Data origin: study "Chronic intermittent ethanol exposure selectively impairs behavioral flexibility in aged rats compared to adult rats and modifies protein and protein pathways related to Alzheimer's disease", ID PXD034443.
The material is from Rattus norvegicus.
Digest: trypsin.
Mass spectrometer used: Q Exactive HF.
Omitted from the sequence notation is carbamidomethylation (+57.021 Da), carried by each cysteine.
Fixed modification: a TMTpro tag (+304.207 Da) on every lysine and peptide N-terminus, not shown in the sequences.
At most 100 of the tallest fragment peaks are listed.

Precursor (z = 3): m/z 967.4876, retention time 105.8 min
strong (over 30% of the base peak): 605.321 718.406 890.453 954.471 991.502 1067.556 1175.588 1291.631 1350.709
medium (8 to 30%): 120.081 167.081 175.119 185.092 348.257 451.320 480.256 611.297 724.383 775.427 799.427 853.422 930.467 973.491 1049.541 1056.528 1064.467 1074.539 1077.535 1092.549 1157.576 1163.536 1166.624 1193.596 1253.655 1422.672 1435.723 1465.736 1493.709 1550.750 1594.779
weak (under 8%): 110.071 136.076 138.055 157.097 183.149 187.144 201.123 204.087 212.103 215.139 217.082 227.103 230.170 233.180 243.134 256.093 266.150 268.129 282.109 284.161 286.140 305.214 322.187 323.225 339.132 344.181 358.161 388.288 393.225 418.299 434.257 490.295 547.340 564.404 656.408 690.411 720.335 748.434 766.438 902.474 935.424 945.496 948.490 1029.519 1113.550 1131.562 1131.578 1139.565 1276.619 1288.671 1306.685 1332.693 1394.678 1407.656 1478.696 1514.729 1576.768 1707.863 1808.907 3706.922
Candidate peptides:
1. GQDLGDTTTLEDPSVITEIMSAFR [99%]
Molecular formula: C118[13C]7H203N29[15N]2O45S | Calculated monoisotopic mass: 2899.4446 Da | Intensity explained: 68% | Taxon: Rattus norvegicus | Observed mass: 2899.441 Da
Identified fragments: 120.081 imm. F, 157.097 internal PS-CO, 167.081 internal PS-H2O, 175.119 y1, 185.092 internal PS, 187.144 internal TL-CO, 215.139 internal TL, 217.082 internal DT, 243.134 internal LE, 266.150 internal PSV-H2O, 284.161 internal PSV, 286.140 internal DLG, 305.214 intact tag, 322.187 y2, 344.181 internal TLE, 358.161 internal LED, 393.225 y3, 480.256 y4, 490.295 b2, 605.321 b3, 611.297 y5, 690.411 a4, 718.406 b4, 724.383 y6, 775.427 b5, 853.422 y7, 890.453 b6, 954.471 y8, 973.491 b7-H2O, 991.502 b7, 1049.541 y9-H2O, 1067.556 y9, 1074.539 b8-H2O, 1092.549 b8, 1139.565 y21-H2O++, 1166.624 y10, 1175.588 b9-H2O, 1193.596 b9, 1253.655 y11, 1288.671 b10-H2O, 1306.685 b10, 1332.693 y12-H2O, 1350.709 y12, 1435.723 b11, 1465.736 y13, 1550.750 b12, 1576.768 y14-H2O, 1594.779 y14, 1707.863 y15, 1808.907 y16